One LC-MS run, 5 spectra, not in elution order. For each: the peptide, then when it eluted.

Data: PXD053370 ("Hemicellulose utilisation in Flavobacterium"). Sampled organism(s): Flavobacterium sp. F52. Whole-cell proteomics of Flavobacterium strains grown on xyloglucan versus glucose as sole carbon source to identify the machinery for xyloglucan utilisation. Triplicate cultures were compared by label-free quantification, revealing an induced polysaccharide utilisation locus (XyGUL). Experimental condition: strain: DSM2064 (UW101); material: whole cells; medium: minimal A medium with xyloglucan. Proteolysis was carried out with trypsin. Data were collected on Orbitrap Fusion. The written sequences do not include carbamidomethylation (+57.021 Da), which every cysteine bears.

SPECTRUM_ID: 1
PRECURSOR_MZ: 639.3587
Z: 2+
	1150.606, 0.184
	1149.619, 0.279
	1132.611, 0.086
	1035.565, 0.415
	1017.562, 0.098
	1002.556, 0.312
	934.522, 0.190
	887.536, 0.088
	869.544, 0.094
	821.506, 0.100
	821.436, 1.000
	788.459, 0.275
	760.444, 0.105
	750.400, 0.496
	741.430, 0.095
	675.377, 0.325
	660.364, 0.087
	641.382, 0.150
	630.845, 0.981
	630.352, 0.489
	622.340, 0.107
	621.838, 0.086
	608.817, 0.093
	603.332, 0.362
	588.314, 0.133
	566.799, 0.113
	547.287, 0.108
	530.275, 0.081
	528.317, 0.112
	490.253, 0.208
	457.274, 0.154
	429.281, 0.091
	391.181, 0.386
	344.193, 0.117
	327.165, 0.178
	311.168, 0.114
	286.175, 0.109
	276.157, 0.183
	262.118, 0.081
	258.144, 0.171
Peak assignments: y7 at 821.436, p-NH3 2+ at 630.845, y6 at 750.400, p-H2O 2+ at 630.352, y9 at 1035.565, y3 at 391.181, y5 at 603.332, b6 at 675.377, b9 at 1002.556, y10 at 1149.619, b7 at 788.459, y4 at 490.253, y8 at 934.522, y2 at 276.157, b3-NH3 at 327.165, y2-H2O at 258.144, b4 at 457.274, b3 at 344.193, y10-NH3 2+ at 566.799, b5 at 528.317, int. TIA at 286.175, y9-H2O at 1017.562, a4 at 429.281, b8 at 887.536
Interpretation: KNTIAFLVDEK
Conf.: 99%
Other contenders: none in contention
RT (min): 28.7

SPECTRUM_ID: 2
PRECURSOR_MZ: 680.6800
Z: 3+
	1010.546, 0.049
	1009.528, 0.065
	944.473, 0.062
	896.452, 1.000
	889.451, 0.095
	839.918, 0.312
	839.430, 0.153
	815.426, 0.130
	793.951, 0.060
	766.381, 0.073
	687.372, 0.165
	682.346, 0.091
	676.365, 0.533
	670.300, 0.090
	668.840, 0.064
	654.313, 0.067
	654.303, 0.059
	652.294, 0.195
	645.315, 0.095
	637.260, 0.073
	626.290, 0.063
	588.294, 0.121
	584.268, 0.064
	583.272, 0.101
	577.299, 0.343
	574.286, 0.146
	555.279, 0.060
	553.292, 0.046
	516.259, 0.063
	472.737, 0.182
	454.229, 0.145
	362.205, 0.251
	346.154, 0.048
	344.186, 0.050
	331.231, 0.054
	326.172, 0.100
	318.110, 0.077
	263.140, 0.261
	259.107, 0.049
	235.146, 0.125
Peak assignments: y8 at 896.452, y6 at 676.365, y5 at 577.299, y15 2+ at 839.918, b2 at 263.140, b3 at 362.205, b6 at 687.372, y7 at 839.430, b5 at 574.286, int. PDIQ at 454.229, b7 at 815.426, a2 at 235.146, int. PDIQE at 583.272, int. PDI at 326.172, y16 2+ at 889.451, int. PDIQES at 670.300, int. MDA at 318.110, y9 at 1009.528, b8 at 944.473, y3 at 331.231
Interpretation: VYVPDIQESLGYVMDAIK
Conf.: 99%
Other contenders: none in contention
RT (min): 45.8

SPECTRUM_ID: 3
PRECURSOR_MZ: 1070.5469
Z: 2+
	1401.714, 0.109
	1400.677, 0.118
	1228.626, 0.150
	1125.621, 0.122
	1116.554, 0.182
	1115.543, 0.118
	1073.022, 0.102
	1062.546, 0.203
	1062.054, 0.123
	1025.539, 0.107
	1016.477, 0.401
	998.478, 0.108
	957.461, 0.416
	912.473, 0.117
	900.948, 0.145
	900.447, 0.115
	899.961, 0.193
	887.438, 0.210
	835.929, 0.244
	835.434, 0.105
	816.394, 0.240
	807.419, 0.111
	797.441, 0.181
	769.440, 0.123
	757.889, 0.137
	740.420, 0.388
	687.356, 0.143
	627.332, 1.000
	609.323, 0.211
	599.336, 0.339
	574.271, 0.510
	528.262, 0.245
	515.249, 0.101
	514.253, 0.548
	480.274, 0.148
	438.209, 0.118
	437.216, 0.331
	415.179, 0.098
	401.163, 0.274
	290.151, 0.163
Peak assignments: b6 at 627.332, y4 at 574.271, y17 2+ at 957.461, y8 at 1016.477, b7 at 740.420, a6 at 599.336, y3 at 437.216, int. DEGV at 401.163, b5 at 528.262, y6 at 816.394, b6-H2O at 609.323, y7 at 887.438, y16 2+ at 899.961, b8 at 797.441, y2 at 290.151, y10 at 1228.626, y5 at 687.356, a8 at 769.440, p-NH3 2+ at 1062.054, y9 at 1115.543, y12 at 1400.677, b9 at 912.473, y8-H2O at 998.478, b10 at 1025.539, y15 2+ at 835.434, int. IDEG at 415.179
Interpretation: IIDEGVLGDLVEAEIHFDR
Conf.: 99%
Other contenders: none in contention
RT (min): 44.5

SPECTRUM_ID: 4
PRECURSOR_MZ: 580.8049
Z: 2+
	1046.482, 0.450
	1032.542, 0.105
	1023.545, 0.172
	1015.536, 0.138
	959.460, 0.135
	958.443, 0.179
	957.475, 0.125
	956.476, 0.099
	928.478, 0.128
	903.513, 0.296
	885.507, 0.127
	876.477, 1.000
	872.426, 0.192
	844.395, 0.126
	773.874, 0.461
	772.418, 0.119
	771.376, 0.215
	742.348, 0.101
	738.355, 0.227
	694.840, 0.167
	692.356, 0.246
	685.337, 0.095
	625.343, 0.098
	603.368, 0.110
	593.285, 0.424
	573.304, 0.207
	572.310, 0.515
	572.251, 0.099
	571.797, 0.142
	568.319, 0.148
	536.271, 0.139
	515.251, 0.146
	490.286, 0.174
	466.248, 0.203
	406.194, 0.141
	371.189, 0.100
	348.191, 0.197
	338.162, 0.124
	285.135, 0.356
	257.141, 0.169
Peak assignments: y10 at 876.477, y7 at 593.285, b2 at 285.135, y8 at 692.356, y4 at 348.191, y11 at 1023.545, a2 at 257.141, b5 at 568.319, p-H2O 2+ at 571.797, y6 at 536.271, b10 at 957.475, b3-H2O at 338.162, b6 at 625.343
Interpretation: HFAIVGSTGSGK
Conf.: 99%
Other contenders: none in contention
RT (min): 16.9

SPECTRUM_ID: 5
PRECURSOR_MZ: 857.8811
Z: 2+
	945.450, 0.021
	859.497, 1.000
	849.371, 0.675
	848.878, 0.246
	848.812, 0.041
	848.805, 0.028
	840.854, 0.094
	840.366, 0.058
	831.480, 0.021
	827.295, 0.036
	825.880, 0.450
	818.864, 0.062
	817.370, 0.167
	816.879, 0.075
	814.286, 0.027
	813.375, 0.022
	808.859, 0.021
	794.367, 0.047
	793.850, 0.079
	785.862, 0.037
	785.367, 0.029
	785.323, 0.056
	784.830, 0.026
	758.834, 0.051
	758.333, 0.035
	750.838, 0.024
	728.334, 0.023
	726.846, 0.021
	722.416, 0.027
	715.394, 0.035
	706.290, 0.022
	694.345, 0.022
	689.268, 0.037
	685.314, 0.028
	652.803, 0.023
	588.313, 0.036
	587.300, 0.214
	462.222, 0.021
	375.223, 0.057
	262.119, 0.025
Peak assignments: p-NH3 2+ at 849.371, p-CH4SO 2+ at 825.880, p-H2O 2+ at 848.878, y5 at 587.300, y13 2+ at 793.850, y3 at 375.223, y12 2+ 13C at 758.834, b6-NH3 at 689.268, y12 2+ at 758.333, y6 at 715.394, b13 2+ at 784.830, b6 at 706.290
Interpretation: QAFNNMM(ox)M(ox)KPDVEK
Conf.: 90%
Other contenders: none in contention
RT (min): 16.4